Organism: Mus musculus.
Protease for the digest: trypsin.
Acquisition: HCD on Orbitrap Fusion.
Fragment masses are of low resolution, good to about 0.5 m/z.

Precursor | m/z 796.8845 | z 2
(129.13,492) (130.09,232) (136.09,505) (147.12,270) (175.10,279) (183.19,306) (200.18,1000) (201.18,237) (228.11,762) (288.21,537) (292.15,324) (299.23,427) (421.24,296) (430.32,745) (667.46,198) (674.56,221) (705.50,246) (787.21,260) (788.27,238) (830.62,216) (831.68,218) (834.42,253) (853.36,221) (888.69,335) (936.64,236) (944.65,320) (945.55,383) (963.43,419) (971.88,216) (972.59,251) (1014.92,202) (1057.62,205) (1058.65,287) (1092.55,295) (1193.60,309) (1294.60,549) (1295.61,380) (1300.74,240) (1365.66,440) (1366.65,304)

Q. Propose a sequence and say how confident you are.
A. NLATTEEEFQPWK - 99%

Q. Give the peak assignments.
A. 129.13 (y1-H2O) | 147.12 (y1) | 200.18 (a2) | 228.11 (b2) | 299.23 (b3) | 430.32 (y3) | 674.56 (y11-H2O(2+)) | 705.50 (y5) | 834.42 (y6) | 963.43 (y7) | 1092.55 (y8) | 1193.60 (y9) | 1294.60 (y10) | 1295.61 (y10+i) | 1365.66 (y11) | 1366.65 (y11+i)

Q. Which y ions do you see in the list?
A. y1, y3, y5, y6, y7, y8, y9, y10 and y11.

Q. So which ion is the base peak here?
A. The peak at m/z 200.18 is a2: the first 2 residues (NL), charge 1+, minus CO.